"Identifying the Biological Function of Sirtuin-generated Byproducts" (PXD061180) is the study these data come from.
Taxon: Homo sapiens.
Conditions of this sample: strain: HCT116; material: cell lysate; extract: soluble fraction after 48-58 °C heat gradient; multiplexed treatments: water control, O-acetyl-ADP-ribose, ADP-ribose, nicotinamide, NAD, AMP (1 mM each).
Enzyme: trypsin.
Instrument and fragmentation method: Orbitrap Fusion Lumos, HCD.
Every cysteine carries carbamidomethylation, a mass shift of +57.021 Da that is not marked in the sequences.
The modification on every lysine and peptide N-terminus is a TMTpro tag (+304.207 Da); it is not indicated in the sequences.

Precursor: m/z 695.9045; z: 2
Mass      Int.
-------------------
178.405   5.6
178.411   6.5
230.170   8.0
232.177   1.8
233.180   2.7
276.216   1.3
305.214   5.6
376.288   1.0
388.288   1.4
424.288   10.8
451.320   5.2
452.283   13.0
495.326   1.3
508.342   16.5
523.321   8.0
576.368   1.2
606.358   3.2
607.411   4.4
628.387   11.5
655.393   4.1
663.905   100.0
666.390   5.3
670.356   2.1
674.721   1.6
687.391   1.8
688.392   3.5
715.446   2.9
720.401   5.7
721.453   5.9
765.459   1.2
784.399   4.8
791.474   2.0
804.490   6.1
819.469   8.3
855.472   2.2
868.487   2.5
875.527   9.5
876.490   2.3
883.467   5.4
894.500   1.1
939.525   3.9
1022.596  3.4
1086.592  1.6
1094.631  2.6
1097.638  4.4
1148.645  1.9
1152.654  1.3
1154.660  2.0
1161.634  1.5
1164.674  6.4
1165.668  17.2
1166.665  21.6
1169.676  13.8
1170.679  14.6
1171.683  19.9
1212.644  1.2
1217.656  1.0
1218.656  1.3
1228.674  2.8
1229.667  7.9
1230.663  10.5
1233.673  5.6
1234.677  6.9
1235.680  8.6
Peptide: FAM[Oxidation]NVGK
ID confidence: 99%
Formula: C50[13C]14H105N11[15N]4O16S
Precursor mass error: +0.6 ppm
Bonds covered: 6 of 6
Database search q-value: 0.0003
From protein: Pyruvate kinase PKM (PKM, P14618)
Location: 492-498
Labelled peaks: 305.214 -> whole tag; 424.288 -> a1; 451.320 -> y1; 452.283 -> b1; 495.326 -> a2; 508.342 -> y2; 523.321 -> b2; 606.358 -> b3-CH4SO; 607.411 -> y3; 663.905 -> prec-CH4SO 2+; 670.356 -> b3; 687.391 -> prec-NH3 2+; 720.401 -> b4-CH4SO; 721.453 -> y4; 784.399 -> b4; 804.490 -> y5-CH4SO; 819.469 -> b5-CH4SO; 855.472 -> a5; 868.487 -> y5; 875.527 -> y6-CH4SO; 876.490 -> b6-CH4SO; 883.467 -> b5; 939.525 -> y6